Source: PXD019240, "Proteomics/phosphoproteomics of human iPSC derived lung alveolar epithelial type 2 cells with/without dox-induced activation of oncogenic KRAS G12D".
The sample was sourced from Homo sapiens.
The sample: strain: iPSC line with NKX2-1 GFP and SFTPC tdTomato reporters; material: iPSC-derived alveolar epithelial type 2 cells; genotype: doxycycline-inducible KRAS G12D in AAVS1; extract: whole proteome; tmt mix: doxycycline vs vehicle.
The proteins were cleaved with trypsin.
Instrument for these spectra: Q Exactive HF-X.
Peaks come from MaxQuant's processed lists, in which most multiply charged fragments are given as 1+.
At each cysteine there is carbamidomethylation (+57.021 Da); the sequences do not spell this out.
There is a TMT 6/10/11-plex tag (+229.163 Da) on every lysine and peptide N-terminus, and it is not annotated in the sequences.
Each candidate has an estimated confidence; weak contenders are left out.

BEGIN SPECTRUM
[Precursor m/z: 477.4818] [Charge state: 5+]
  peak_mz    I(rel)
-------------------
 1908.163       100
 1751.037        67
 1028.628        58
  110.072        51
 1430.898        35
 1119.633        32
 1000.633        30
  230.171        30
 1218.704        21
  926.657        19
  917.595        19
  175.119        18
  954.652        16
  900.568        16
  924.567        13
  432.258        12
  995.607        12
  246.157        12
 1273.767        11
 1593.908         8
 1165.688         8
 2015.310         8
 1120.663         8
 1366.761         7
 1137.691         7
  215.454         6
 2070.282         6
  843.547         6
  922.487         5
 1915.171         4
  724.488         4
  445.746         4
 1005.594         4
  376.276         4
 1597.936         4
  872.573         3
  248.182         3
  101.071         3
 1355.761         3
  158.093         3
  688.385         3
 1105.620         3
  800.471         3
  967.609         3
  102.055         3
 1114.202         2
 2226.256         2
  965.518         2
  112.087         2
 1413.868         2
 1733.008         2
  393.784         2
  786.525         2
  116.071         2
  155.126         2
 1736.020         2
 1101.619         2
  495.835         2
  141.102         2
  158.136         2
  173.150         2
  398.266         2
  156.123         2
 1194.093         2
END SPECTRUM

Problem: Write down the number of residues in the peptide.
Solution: Peptide length = 17 residues.

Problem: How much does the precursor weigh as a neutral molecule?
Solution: 2382.373 Da, where the mass equals 5 times (m/z − 1.00728).

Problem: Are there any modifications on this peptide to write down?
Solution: The answer is no.

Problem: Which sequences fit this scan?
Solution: AKGAGGQHVNKTDSAVR
Chance of being right: 99%
Other candidates: none close

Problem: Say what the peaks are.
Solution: 1028.628 [b7+]; 110.072 [imm. H]; 1119.633 [y8+]; 1000.633 [a7+]; 230.171 [cleaved tag]; 1218.704 [y9+]; 175.119 [y1+]; 900.568 [b6+]; 432.258 [y4+]; 1165.688 [b8+]; 1137.691 [a8+]; 843.547 [b5+]; 1005.594 [y7+]; 872.573 [a6+]; 101.071 [imm. Q]; 1355.761 [y10+]; 158.093 [y1-NH3+]; 688.385 [int. NKTD]; 112.087 [imm. R-NH3]; 786.525 [b4+]; 1101.619 [y8-H2O+]

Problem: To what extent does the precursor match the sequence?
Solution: Referenced to the computed m/z of 477.4813, the error is +1.1 ppm.

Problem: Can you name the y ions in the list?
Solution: y1, y4, y7, y8, y9 and y10.